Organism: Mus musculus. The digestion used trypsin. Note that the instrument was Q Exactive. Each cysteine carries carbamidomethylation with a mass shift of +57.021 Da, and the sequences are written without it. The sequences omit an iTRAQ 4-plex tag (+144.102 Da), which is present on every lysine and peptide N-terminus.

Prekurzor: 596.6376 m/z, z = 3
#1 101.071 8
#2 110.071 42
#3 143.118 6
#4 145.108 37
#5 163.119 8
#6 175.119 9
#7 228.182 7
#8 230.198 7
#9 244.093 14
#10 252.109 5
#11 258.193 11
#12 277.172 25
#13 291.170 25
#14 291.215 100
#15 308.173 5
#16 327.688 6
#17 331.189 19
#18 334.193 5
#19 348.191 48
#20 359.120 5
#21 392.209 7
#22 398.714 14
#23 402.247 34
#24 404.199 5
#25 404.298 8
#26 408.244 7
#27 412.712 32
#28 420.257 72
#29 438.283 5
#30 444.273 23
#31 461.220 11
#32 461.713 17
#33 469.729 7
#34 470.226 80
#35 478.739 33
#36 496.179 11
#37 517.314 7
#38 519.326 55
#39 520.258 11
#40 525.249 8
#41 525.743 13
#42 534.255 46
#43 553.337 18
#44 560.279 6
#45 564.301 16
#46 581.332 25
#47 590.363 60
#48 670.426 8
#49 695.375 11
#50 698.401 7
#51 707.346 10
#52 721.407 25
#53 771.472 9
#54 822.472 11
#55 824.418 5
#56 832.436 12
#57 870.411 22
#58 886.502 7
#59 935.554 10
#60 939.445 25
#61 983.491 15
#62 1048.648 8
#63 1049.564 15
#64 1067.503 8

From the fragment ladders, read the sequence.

In neutral form, the 3+ precursor at m/z 596.6376 has a mass of 1786.891 Da.

y series, C-terminal end first, starting from the mass of water plus a proton (19.018):
y1 291.215: +272.197 = K(+144.10)
y2 420.257: +129.042 = E
y3 519.326: +99.069 = V
y4 590.363: +71.037 = A
y5 721.407: +131.044 = M
Intact peptide (MH+) less the final y ion: 1066.49 = unidentified residues

b ladder from the N-terminus, baseline proton = 1.007:
b1 331.189: +330.182 = W with the terminal +144.10
b2 444.273: +113.084 = L/I
b3 581.332: +137.059 = H
b4 695.375: +114.043 = N
b5 824.418: +129.043 = E
b6 939.445: +115.027 = D
b7 1067.503: +128.058 = Q

With a calculated mass of 1786.892 Da, WLHNEDQMAVEK is the matched peptide. Telling L from I takes more than these masses.

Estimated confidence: almost certain
Peak annotations:
291.215  y1
470.226  b6^2
420.257  y2
590.363  y4
519.326  y3
348.191  b4^2
534.255  b7^2
110.071  imm. H
145.108  cleaved tag
402.247  y2-18
412.712  b5^2
721.407  y5
939.445  b6
581.332  b3
291.170  b3^2
444.273  b2
331.189  b1
553.337  a3
461.713  b6-17^2
244.093  internal-NE
525.743  b7-17^2
832.436  y6-17
695.375  b4
461.220  b6-18^2
496.179  internal-HNED
1067.503  b7
525.249  b7-18^2
101.071  imm. Q
824.418  b5
404.199  b5-17^2
359.120  internal-NED
252.109  internal-HN